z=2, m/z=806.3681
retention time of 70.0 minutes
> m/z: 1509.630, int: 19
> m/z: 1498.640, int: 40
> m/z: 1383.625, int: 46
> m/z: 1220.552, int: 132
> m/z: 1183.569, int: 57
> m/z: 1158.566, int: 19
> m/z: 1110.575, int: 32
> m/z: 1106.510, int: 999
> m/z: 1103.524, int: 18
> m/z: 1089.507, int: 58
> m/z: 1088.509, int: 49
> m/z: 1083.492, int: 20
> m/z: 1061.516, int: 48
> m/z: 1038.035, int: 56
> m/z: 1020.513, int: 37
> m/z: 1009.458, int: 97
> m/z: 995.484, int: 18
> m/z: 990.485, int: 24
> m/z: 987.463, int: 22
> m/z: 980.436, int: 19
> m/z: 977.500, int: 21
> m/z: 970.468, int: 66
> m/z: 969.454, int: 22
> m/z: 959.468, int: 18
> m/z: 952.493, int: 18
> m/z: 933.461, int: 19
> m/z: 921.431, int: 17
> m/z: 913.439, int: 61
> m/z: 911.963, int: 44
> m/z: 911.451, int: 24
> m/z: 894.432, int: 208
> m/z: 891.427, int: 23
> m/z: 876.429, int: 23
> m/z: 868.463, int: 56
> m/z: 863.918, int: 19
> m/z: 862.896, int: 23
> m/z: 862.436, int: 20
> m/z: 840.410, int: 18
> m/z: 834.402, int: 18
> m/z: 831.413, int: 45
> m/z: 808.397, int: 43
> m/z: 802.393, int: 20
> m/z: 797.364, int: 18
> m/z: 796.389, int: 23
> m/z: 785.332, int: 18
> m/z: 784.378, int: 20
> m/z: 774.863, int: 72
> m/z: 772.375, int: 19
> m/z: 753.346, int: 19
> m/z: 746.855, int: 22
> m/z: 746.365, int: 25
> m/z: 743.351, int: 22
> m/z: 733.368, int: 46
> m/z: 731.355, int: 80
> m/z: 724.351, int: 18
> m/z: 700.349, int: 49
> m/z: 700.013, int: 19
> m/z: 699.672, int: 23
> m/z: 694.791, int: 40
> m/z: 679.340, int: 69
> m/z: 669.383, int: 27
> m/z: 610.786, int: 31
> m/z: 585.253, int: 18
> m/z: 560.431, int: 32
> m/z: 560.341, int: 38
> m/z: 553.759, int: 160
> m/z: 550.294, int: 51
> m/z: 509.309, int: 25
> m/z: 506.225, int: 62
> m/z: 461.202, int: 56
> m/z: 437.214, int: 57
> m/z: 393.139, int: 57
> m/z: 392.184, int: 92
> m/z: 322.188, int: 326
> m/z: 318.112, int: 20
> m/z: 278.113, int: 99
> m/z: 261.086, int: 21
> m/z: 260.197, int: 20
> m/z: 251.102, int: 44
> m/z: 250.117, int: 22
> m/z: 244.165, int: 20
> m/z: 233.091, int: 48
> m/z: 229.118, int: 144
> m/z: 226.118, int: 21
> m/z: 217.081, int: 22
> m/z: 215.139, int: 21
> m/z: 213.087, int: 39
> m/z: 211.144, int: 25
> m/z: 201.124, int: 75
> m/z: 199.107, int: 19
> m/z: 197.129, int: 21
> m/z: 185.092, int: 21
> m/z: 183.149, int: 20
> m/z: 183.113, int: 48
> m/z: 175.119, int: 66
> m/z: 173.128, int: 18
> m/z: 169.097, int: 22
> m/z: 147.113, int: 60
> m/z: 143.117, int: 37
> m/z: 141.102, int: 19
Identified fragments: 175.119 [y1]; 322.188 [y2]; 437.214 [y3]; 550.294 [y4]; 679.340 [y5]; 894.432 [y7]; 1009.458 [y8]; 1106.510 [y9]; 553.759 [y9²⁺]; 1220.552 [y10]; 610.786 [y10²⁺]; 1383.625 [y11]; 1498.640 [y12]; 229.118 [b2]; 392.184 [b3]; 506.225 [b4]; 876.429 [y7-H2O]; 1088.509 [y9-H2O]; 201.124 [a2]; 797.364 [parent-H2O²⁺]; 185.092 [internal-PD-CO]; 213.087 [internal-PD]; 250.117 [internal-YN-CO]; 278.113 [internal-YN]; 393.139 [internal-DYN]; 1089.507 [y9-H2O isotope]
Call: IDYNPDSQELDFR (firm, 99%)
Modified residues: none; Formula: C70H102N18O26; Theoretical neutral mass: 1610.7213 Da; Precursor mass error: +0.2 ppm; From protein: Suppressor of SWI4 1 homolog (PPAN, Q9NQ55); Residues: 183-195; Protein's organism: Homo sapiens; Precursor neutral mass: 1610.722 Da; Residues the ladder does not order: S7-Q8

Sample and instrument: The sample was prepared from Homo sapiens. Experimental condition: strain: NB4; material: cells; medium: RPMI-1640; method: label-free nanoLC-MS/MS, Q Exactive, Top10 HCD. The technique used to fragment the peptides was HCD.